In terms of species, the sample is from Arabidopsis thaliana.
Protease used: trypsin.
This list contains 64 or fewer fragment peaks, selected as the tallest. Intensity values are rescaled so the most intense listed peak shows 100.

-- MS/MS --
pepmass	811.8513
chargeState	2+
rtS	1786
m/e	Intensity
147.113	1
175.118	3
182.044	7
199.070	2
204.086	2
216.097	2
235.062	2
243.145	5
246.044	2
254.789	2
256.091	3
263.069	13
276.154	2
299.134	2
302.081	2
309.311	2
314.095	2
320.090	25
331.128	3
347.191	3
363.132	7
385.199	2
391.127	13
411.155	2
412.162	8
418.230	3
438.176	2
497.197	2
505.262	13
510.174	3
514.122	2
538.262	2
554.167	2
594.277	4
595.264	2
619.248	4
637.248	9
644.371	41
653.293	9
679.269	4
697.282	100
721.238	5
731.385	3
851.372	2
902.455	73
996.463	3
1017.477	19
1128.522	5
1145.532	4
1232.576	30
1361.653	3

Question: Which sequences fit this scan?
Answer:
1) DM[Oxidation]GASQDPSGGVSAAEK, probability 99%

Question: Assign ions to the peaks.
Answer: {"147.11": "y1", "276.15": "y2", "347.19": "y3", "418.23": "y4", "505.26": "y5", "902.46": "y10", "1017.48": "y11", "1145.53": "y12", "1232.58": "y13", "263.07": "b2", "320.09": "b3", "391.13": "b4", "721.24": "b7", "1128.52": "y12-NH3", "199.07": "b2-CH4SO", "256.09": "b3-CH4SO", "302.08": "b3-H2O", "363.13": "a4", "216.10": "int(SQ)", "299.13": "int(PSGG)"}

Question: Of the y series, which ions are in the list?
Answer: y1, y2, y3, y4, y5, y10, y11, y12 and y13.